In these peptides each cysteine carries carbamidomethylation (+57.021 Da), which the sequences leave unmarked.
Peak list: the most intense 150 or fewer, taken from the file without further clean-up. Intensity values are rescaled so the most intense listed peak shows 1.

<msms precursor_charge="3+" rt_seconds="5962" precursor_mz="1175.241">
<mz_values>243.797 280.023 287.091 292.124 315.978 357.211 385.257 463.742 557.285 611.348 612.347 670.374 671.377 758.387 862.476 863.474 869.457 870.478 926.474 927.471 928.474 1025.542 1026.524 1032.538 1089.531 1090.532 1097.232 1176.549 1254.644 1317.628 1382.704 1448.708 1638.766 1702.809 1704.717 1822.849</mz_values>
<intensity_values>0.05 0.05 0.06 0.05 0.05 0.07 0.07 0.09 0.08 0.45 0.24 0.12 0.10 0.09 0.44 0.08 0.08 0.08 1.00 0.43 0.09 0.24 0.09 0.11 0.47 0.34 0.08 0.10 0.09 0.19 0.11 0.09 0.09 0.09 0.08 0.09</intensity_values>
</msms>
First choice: KLDEALAQYFGNGTELAQQEDIYPAM(ox)PEPIR
Match confidence: highly likely
PTMs: oxidation on M26; Molecular formula: C156H239N39O52S; Share of listed intensity explained: 81%; Bonds covered: 12 of 30; Source protein: DNA topoisomerase 3-alpha (TOP3A, Q13472); Location: 626-656; Order not shown by the fragments: K1-D3, E4-A5, A7-Q8, F10-A17, Q18-E20, D21-I22, P24-A25, P27-E28, P29-R31
Marked peaks: 357.211: b3+; 385.257: y3+; 463.742: y8++; 557.285: b5+; 611.348: y5+; 612.347: y5+ isotope; 670.374: b6+; 671.377: b6+ isotope; 758.387: y6+; 862.476: y8-CH4SO+; 863.474: y8-CH4SO+ isotope; 869.457: b8+; 926.474: y8+; 927.471: y8+ isotope; 928.474: y8+ 2nd isotope; 1025.542: y9-CH4SO+; 1032.538: b9+; 1089.531: y9+; 1090.532: y9+ isotope; 1317.628: y11+; 1702.809: y14+

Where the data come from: The sample was prepared from Homo sapiens. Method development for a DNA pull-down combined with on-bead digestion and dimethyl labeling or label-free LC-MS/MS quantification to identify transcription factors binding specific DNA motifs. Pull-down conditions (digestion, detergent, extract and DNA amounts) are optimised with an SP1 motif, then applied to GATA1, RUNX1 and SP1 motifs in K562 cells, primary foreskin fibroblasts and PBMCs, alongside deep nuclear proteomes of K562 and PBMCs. The sample: method: label-free. The digesting enzyme was trypsin. Fragmentation = HCD.